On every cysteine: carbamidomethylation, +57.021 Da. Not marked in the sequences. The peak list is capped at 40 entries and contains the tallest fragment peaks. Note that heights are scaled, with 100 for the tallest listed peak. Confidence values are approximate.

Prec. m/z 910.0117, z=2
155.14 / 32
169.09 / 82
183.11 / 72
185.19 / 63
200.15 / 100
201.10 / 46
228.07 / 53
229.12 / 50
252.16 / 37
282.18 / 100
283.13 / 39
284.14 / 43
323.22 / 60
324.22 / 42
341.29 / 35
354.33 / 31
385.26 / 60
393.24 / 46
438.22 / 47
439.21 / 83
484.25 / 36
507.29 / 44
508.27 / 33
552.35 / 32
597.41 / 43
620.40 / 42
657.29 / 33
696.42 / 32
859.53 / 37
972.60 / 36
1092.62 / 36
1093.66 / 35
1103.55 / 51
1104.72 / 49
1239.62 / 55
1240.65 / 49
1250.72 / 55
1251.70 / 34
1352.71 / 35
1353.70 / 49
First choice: QVLDLFMLYVLVTEK[+8.0142] (prob. 99%)
Mods: a heavy SILAC label on K15
Mass error: -0.2 ppm
Protein match: AT-rich interactive domain-containing protein 3A (ARID3A, Q99856)
Protein positions: 268-282
Species: Homo sapiens
Measured neutral mass: 1818.009 Da
Annotation: 155.14 -> y1; 200.15 -> a2; 228.07 -> b2; 284.14 -> y2; 323.22 -> b3-18; 341.29 -> b3; 385.26 -> y3; 438.22 -> b4-18; 439.21 -> b4-17; 484.25 -> y4; 552.35 -> b5-17 or y9^2; 597.41 -> y5; 696.42 -> y6; 859.53 -> y7; 972.60 -> y8; 1103.55 -> y9; 1250.72 -> y10; 1251.70 -> y10 isotope

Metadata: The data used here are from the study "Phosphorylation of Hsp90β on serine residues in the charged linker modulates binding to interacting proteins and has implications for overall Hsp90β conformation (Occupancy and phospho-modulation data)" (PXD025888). Source species: Homo sapiens. The experiment used Orbitrap Fusion as its mass spectrometer. MS2 resolution: low (0.5 m/z tolerance).